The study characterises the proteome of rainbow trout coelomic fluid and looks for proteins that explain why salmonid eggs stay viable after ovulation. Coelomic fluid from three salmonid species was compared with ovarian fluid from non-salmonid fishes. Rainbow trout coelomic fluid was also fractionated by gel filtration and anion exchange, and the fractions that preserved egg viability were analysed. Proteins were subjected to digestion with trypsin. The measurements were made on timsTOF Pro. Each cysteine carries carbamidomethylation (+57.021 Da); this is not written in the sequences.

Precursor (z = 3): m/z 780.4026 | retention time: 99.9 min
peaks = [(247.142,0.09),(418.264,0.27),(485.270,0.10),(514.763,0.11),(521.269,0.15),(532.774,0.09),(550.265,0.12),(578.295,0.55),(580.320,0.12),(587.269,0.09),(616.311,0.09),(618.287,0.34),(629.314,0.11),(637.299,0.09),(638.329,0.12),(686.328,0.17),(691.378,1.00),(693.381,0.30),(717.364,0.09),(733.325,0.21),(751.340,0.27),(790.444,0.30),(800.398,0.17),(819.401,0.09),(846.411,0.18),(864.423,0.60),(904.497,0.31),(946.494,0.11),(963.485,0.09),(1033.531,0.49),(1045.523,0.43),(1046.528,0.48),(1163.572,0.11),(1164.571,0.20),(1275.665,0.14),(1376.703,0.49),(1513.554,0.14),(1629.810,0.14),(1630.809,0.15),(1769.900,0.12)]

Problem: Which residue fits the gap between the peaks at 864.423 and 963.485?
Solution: The match is valine (V): gap 99.062, residue mass 99.068.

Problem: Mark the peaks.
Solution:
mz,ion
418.264,y4
578.295,y5 +C
691.378,y6 +I
790.444,y7 +V
904.497,y8 +N
1033.531,y9 +E
1275.665,y11 +IE
638.329,y11(2+)
1376.703,y12 +T
247.142,b2 +VF
550.265,b5 +TMA
637.299,b6 +S
751.340,b7 +N
864.423,b8 +L
963.485,b9 +V
733.325,b7-18
846.411,b8-18
1046.528,b10-18
1630.809,b15-18

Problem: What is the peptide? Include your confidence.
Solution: {"VFTMASNLVTIEENVICSALK": 0.99}

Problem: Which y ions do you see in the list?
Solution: y4, y5, y6, y7, y8, y9, y11 and y12.

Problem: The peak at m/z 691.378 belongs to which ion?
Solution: The m/z 691.378 peak is y6, meaning the last 6 residues (ICSALK), charge 1+.